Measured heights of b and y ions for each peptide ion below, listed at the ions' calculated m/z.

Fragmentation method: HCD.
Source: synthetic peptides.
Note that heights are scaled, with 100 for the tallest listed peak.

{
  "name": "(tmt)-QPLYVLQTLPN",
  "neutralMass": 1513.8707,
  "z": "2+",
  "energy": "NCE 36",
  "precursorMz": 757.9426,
  "m_z": [1285.772,1172.688,1071.640,943.581,830.497,731.429,568.366,455.282,358.229,343.198,230.114,133.061],
  "int": [2.0,11.0,18.0,44.0,100.0,72.0,25.0,2.0,27.0,5.0,81.0,5.0],
  "label": ["b9","b8","b7","b6","b5","b4","b3","b2","b1","y3","y2","y1"]
}

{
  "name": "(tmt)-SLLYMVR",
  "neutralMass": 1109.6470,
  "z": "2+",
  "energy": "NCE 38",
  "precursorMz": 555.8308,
  "m_z": [936.543,837.474,794.459,706.434,681.375,568.291,543.370,430.286,405.228,317.202,274.187,175.119],
  "int": [14.0,45.0,11.0,100.0,12.0,9.0,80.0,31.0,5.0,23.0,8.0,99.0],
  "label": ["b6","b5","y6","b4","y5","y4","b3","b2","y3","b1","y2","y1"]
}

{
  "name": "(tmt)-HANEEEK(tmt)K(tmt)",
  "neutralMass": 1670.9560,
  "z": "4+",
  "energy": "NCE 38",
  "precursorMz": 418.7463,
  "m_z": [681.352,617.856,560.834,496.313,438.266,431.792,376.276,367.270,367.229,341.180,276.658,219.637,184.118],
  "int": [5.0,19.0,28.0,58.0,28.0,71.0,29.0,37.0,100.0,9.0,37.0,6.0,32.0],
  "label": ["b4","y6(2+)","y5(2+)","y4(2+)","b2","y3(2+)","y1","y2(2+)","b1","b4(2+)","b3(2+)","b2(2+)","b1(2+)"]
}

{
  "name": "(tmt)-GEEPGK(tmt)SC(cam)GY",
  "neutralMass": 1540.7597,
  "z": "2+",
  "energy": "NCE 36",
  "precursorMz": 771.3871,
  "m_z": [1255.583,1126.540,997.497,843.423,680.850,652.339,642.330,572.324,545.277,528.808,499.252,416.234,287.192],
  "int": [5.0,15.0,100.0,7.0,11.0,10.0,5.0,5.0,61.0,14.0,4.0,28.0,7.0],
  "label": ["y9","y8","y7","y5","b9(2+)","b8(2+)","b4","b7(2+)","b3","b6(2+)","y7(2+)","b2","b1"]
}